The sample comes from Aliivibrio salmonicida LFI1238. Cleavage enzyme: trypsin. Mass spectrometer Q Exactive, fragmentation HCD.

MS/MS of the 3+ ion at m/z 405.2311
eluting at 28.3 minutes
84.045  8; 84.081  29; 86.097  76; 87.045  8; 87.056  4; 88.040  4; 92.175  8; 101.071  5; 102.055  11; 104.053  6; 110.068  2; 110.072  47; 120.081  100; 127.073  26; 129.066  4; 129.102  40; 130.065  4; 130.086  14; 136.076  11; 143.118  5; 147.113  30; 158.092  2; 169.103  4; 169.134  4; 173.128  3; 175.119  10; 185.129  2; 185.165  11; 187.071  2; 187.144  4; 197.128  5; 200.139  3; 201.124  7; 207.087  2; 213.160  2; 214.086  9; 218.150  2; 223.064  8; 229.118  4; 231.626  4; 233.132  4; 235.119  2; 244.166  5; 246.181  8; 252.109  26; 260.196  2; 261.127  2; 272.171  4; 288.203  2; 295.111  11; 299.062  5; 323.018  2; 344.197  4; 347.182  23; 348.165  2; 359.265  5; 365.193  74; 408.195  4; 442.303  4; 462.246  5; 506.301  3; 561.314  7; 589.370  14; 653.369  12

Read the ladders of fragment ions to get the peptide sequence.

Neutral mass 1212.671 Da (precursor m/z 405.2311, 3+).

Start at 19.018 (water plus a proton) and follow the y series from the C-terminus:
y1 147.113: +128.095 = K
y2 246.181: +99.068 = V
y3 359.265: +113.084 = L/I
y4 506.301: +147.036 = M(+15.99)
y5 653.369: +147.068 = F
Gap from the last y ion to MH+: 560.31 = a gap that this step does not resolve

Here is the b series, read from the N-terminus and starting from a proton (1.007):
b2 252.109: +251.102 = possibly H + N (order not shown)
b3 365.193: +113.084 = L/I
b4 462.246: +97.053 = P
b5 561.314: +99.068 = V

So far the sequence reads [251.102]LPVFM[Oxidation]LVK, with masses in place of the unread parts. Read L as L or I.

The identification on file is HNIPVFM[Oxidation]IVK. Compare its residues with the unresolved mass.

251.102 = HN (calculated 251.102)
The peptide's calculated mass is 1212.669 Da.

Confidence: very high, 99%
Fragment ions: 84.081 immonium K-NH3, 86.097 immonium L/I, 87.056 immonium N, 104.053 immonium M, 110.072 immonium H, 120.081 immonium F, 129.102 y1-H2O, 130.086 y1-NH3, 147.113 y1, 169.134 PV-CO internal, 185.165 IV-CO internal, 197.128 PV internal, 213.160 IV internal, 231.626 b4++, 233.132 M[Oxidation]I-CO internal, 246.181 y2, 252.109 b2, 261.127 M[Oxidation]I internal, 295.111 FM[Oxidation] internal, 344.197 PVF internal, 347.182 b3-H2O, 348.165 b3-NH3, 359.265 y3, 365.193 b3, 408.195 FM[Oxidation]I internal, 442.303 y4-CH4SO, 462.246 b4, 506.301 y4, 561.314 b5, 589.370 y5-CH4SO, 653.369 y5